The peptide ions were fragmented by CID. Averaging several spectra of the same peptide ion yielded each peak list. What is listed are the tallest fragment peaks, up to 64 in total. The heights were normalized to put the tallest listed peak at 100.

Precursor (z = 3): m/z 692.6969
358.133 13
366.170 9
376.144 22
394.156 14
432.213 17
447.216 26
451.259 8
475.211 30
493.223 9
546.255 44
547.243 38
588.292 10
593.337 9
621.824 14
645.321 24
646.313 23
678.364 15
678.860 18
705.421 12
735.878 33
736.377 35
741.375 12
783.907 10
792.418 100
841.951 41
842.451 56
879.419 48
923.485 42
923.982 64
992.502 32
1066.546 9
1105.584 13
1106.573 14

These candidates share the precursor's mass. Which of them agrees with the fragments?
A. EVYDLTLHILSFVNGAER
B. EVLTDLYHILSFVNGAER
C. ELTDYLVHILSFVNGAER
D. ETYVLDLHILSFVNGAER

D fits best. Ion matches (b and y): 9 for A, 8 for B, 8 for C and 13 for D.

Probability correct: 99%
Fragment ions: [(366.170, "internal-DLH"), (376.144, "b3-H2O"), (394.156, "b3"), (432.213, "y4"), (451.259, "internal-HILS"), (475.211, "b4-H2O"), (493.223, "b4"), (546.255, "y5"), (588.292, "b5-H2O"), (621.824, "y11^2"), (645.321, "y6"), (678.364, "y12^2"), (678.860, "y12^2 isotope"), (735.878, "y13^2"), (736.377, "y13^2 isotope"), (783.907, "y14-NH3^2"), (841.951, "y15^2"), (842.451, "y15^2 isotope"), (879.419, "y8"), (923.485, "y16^2"), (923.982, "y16^2 isotope"), (992.502, "y9"), (1066.546, "b9-H2O"), (1105.584, "y10"), (1106.573, "y10 isotope")]